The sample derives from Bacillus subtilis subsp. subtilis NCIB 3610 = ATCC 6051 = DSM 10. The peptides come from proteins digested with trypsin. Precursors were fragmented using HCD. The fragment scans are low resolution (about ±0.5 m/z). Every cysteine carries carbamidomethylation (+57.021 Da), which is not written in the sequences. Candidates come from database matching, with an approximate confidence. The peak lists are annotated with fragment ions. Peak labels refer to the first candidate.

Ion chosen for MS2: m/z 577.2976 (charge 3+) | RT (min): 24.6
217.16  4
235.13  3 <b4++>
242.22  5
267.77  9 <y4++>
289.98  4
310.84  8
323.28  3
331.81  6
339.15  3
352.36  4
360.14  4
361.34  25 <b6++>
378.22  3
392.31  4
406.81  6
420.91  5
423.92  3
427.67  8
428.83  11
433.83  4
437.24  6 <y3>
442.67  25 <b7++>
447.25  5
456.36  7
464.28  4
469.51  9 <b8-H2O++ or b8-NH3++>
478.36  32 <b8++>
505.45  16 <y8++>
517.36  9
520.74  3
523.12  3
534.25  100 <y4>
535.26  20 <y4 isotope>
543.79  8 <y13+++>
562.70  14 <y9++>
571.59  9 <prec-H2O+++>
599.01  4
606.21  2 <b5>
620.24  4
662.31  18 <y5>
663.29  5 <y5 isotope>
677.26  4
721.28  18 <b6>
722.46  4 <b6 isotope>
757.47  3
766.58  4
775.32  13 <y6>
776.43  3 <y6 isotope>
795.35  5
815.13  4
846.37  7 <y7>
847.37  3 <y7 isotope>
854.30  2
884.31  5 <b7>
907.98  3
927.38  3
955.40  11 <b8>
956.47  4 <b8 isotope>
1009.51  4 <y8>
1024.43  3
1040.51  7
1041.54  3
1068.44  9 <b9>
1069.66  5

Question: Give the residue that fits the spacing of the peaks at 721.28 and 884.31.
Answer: The residue mass of tyrosine (Y) is 163.06, which matches the gap of 163.03.

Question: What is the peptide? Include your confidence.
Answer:
1) TPNRHDYALKPFDR [99%]

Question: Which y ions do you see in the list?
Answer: y3, y4, y5, y6, y7, y8, y9 and y13.